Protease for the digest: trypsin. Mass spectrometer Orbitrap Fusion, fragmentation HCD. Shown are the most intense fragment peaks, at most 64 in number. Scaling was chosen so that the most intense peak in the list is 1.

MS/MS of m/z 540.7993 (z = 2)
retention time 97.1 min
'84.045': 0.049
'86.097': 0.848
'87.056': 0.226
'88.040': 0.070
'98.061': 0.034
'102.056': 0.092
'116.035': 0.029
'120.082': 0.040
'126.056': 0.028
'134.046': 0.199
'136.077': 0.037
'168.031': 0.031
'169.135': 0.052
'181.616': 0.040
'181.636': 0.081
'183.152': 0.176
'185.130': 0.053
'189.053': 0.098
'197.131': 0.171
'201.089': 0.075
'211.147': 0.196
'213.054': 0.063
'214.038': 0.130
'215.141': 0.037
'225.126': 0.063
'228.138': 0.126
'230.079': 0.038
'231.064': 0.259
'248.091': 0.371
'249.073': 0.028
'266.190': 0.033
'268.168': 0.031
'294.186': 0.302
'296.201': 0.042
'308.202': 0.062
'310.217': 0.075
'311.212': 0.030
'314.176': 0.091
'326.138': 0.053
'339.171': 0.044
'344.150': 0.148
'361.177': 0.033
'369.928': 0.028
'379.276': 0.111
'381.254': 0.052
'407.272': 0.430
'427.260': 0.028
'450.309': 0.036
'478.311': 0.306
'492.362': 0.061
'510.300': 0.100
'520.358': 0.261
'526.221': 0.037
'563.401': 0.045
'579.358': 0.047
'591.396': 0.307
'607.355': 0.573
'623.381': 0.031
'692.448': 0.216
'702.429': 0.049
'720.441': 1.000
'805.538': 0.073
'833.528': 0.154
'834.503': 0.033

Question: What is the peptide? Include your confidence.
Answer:
* IPPVLAELND: confident

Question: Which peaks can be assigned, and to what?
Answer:
imm E-H2O: 84.045
imm L/I: 86.097
imm N: 87.056
imm D: 88.040
imm E: 102.056
y_1-H2O: 116.035
y_1: 134.046
internal PV-CO: 169.135
a_2: 183.152
internal LA: 185.130
internal PV: 197.131
internal AE: 201.089
b_2: 211.147
internal LN: 228.138
y_2-H2O: 230.079
y_2-NH3: 231.064
y_2: 248.091
internal PPV: 294.186
b_3: 308.202
internal PVL: 310.217
internal LAE: 314.176
y_3-NH3: 344.150
y_3: 361.177
a_4: 379.276
internal PVLA: 381.254
b_4: 407.272
internal LAEL: 427.260
internal PPVLA: 478.311
a_5: 492.362
internal PVLAE: 510.300
b_5: 520.358
a_6: 563.401
b_6: 591.396
internal PPVLAE: 607.355
a_7: 692.448
b_7-H2O: 702.429
b_7: 720.441
b_8: 833.528

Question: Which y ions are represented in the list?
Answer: y1, y2 and y3.

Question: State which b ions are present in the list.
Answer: b2, b3, b4, b5, b6, b7 and b8.